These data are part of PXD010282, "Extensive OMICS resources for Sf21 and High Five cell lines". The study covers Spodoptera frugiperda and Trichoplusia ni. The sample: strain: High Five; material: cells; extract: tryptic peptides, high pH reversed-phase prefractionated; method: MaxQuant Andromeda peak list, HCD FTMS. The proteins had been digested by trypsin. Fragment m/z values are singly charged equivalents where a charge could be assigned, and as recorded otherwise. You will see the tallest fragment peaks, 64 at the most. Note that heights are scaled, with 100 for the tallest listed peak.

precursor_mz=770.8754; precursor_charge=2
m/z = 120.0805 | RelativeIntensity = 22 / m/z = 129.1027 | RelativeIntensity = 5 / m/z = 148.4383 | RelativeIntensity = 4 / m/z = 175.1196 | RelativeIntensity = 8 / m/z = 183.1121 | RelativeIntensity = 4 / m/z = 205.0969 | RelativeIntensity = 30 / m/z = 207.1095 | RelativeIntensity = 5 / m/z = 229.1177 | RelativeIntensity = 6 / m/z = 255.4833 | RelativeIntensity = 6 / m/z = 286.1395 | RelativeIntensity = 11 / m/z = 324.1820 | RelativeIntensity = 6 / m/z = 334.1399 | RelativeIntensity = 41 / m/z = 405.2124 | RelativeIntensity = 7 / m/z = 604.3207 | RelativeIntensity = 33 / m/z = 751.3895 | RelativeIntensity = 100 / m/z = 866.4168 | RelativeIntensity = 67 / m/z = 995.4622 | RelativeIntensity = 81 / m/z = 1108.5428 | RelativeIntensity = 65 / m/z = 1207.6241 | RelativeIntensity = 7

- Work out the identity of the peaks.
  175.1196 [y1+], 604.3207 [y5+], 751.3895 [y6+], 866.4168 [y7+], 995.4622 [y8+], 1108.5428 [y9+], 205.0969 [b2+], 334.1399 [b3+], 229.1177 [internal EV], 286.1395 [internal GEV], 120.0805 [imm F]

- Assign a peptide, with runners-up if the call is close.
  FGEVLEN[Deamidated]FGPQFR
Posterior probability: 99%